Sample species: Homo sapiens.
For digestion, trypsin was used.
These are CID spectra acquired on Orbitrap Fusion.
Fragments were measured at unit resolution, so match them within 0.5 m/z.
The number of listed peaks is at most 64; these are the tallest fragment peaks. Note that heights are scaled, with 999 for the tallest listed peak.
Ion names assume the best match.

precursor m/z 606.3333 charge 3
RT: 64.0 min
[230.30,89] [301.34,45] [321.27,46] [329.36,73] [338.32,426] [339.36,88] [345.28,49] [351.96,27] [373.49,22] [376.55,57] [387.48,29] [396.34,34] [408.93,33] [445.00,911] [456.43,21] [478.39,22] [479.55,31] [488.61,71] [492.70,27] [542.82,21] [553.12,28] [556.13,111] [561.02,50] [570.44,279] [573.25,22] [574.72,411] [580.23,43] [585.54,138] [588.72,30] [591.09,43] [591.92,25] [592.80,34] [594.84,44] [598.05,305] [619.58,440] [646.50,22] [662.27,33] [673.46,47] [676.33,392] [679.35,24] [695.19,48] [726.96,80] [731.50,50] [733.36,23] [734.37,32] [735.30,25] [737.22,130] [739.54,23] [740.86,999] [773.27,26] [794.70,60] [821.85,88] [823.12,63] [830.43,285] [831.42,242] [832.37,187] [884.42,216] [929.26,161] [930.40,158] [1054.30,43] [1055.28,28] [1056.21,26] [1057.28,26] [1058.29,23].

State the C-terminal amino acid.
Arginine (R).

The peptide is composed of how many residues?
11 residues.

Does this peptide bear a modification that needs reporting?
Yes; a TMT 6/10/11-plex tag on the N-terminus and a TMT 6/10/11-plex tag on K2.

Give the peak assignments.
338.32 y2, 580.23 y4, 679.35 y5, 929.26 y7, 737.22 y10++, 345.28 b1, 445.00 b4++, 619.58 b7++, 676.33 b8++, 740.86 b9++, 821.85 b10++

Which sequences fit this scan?
1. [+229.1629]-DK[+229.1629]ADSYVLEYR 99%

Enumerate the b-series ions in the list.
b1, b4, b7, b8, b9 and b10.

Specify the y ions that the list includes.
y2, y4, y5, y7 and y10.

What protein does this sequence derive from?
E3 ubiquitin-protein ligase TRIM36 (TRIM36, Q9NQ86), residues 443 to 453.

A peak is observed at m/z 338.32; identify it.
The peak at m/z 338.32 comes from y2, that is, the last 2 residues (YR), charge 1+.